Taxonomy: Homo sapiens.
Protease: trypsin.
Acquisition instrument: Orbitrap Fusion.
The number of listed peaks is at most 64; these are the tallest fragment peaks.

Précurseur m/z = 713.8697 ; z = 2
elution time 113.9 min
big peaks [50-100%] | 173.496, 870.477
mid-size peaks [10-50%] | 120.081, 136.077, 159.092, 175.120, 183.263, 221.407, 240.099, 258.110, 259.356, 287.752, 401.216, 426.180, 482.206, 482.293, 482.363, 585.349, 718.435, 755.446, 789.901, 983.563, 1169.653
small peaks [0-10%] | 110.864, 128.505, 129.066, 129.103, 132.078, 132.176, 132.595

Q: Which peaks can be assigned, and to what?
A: y8+ 870.477 | y9+ 983.563 | y7+ 755.446 | imm. W 159.092 | b2+ 258.110 | y3+ 401.216 | b2-H2O+ 240.099 | b3-H2O+ 426.180 | y1+ 175.120 | y5+ 585.349 | y10+ 1169.653

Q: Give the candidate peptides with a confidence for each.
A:
1. EQWLN[Deamidated]GLALPER (very strong, 99%)

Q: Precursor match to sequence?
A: The expected m/z is 713.8699, making the error -0.3 ppm.

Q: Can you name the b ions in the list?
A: b2.